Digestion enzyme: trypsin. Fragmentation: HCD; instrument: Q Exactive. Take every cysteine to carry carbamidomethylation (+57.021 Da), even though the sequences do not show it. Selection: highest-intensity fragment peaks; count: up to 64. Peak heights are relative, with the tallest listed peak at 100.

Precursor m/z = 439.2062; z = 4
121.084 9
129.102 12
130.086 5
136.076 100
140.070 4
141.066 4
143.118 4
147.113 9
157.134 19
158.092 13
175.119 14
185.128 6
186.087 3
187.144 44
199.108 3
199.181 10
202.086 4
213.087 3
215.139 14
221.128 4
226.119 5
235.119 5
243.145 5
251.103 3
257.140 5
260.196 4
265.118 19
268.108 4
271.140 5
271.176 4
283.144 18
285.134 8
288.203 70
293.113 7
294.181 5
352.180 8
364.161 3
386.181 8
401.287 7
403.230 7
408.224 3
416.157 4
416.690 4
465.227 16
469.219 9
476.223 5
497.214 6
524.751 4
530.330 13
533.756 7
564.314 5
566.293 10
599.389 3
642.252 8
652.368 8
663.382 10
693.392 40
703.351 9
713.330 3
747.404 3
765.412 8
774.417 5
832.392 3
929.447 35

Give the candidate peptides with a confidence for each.
1. FYETFHPEHYDLR, probability 99%

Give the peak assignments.
y1 175.119, y2 288.203, y3 403.230, y4 566.293, y5 703.351, y5 2+ 352.180, y5 3+ 235.119, y6 832.392, y7 929.447, y7 2+ 465.227, y8 2+ 533.756, y1-NH3 158.092, y2-NH3 271.176, y8-H2O 2+ 524.751, y11-H2O 2+ 713.330, a2 283.144, internal FH-CO 257.140, internal YE-CO 265.118, internal FH 285.134, internal YE 293.113, internal HPE 364.161, internal TFH 386.181, internal HYD 416.157, internal PEHYD 642.252, imm Y 136.076

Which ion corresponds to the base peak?
m/z 136.076 is assigned as imm Y, that is, the immonium ion of tyrosine.